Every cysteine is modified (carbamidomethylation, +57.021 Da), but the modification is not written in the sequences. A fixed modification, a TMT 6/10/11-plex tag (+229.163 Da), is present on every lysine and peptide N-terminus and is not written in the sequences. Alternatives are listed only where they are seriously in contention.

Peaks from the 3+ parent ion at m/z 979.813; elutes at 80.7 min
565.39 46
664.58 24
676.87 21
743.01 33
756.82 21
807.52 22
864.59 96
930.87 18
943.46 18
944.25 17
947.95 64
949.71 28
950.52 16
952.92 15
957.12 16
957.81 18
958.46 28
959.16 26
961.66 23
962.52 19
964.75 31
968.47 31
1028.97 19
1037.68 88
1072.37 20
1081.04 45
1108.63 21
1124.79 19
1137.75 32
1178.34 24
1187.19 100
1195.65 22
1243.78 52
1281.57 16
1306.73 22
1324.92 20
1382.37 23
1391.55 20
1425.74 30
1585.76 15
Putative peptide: ERPTPSLNNNCTT(+27.99)SEDSLVLYNR, low, 60% / ERPTPSLNNNCTTS(+27.99)EDSLVLYNR, very low, 15% / ERPTPSLNNNCT(+27.99)TSEDSLVLYNR, very low, 10%
Precursor neutral mass: 2936.417 Da
Labelled peaks for the first candidate: 565.39 y4, 664.58 y5, 676.87 b10++, 756.82 b11++, 807.52 b12++, 864.59 y7, 961.66 y8-H2O, 964.75 y16++, 1037.68 b16++, 1081.04 b17++, 1108.63 y9, 1124.79 b8, 1137.75 b18++, 1178.34 b19-H2O++, 1187.19 b19++, 1195.65 y10, 1243.78 b20++, 1306.73 y11-H2O, 1382.37 b22++, 1425.74 y12, 1585.76 y13

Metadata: The sample was taken from Homo sapiens. Experimental condition: run type: fraction series; strain: Jurkat; material: cells; health: T-cell acute lymphoblastic leukemia cell line; time: 4 hours; tmt channels: vehicle (DMSO) x3, ALV1 1 µM, ALV2 1 µM; fraction: 17. The protein sample was treated with trypsin for digestion. Fragment spectra were generated by CID and measured on Orbitrap Fusion Lumos. Fragment m/z values are accurate only to about 0.5.